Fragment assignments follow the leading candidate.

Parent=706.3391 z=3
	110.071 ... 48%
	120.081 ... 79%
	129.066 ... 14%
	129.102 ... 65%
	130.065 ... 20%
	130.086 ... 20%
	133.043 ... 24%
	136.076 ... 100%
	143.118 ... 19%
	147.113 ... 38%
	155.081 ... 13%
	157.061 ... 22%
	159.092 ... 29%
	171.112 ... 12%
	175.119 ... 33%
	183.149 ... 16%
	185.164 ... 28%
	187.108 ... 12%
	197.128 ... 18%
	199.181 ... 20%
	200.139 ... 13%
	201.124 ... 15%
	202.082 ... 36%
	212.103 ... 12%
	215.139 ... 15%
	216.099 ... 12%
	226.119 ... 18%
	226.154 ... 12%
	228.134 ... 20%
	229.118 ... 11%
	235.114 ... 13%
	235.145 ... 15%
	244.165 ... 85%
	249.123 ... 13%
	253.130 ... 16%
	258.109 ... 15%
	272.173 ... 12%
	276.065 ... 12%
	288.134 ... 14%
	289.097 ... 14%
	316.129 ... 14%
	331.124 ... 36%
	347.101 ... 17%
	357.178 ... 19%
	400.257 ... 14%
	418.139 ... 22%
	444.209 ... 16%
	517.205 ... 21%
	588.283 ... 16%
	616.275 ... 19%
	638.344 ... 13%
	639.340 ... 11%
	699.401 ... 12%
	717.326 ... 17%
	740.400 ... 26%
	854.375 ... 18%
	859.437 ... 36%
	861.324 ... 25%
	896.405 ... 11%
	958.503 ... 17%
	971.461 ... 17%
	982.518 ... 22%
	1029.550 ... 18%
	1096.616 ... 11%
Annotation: {"y1-H2O": 129.102, "y1-NH3": 130.086, "imm. C(cam)": 133.043, "y1": 147.113, "b2": 202.082, "y2-H2O": 226.154, "y2": 244.165, "b3": 331.124, "int C[+57.0215]DA": 347.101, "int QEV": 357.178, "y4": 400.257, "int C[+57.0215]QE": 418.139, "b4": 444.209, "int C[+57.0215]QEV": 517.205, "y7": 699.401, "y8": 859.437, "y9": 958.503, "y10": 1029.550}
First choice: NSEIC[+57.0215]QEVQAVC[+57.0215]DALGVPK
Reliability: 0.99
Competing matches: none
Chemical formula: C87H145N25O32S2
Error: +1.2 ppm
Share of listed intensity explained: 35%
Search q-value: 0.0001
Protein: Protein FAM98B (Fam98b, Q80VD1)
Protein positions: 143-161
Protein's organism: Mus musculus
Neutral mass: 2115.995 Da
Order taken from the database: N1-S2, C5-Q9, D13-L15, G16-V17

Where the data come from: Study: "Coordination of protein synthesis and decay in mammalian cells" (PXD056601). The origin of the sample is Mus musculus. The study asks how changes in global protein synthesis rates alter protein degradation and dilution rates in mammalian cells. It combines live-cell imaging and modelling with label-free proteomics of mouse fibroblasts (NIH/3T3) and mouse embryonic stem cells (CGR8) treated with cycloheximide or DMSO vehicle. Digestion: trypsin. Fragment spectra were generated by HCD and measured on Orbitrap Exploris 480.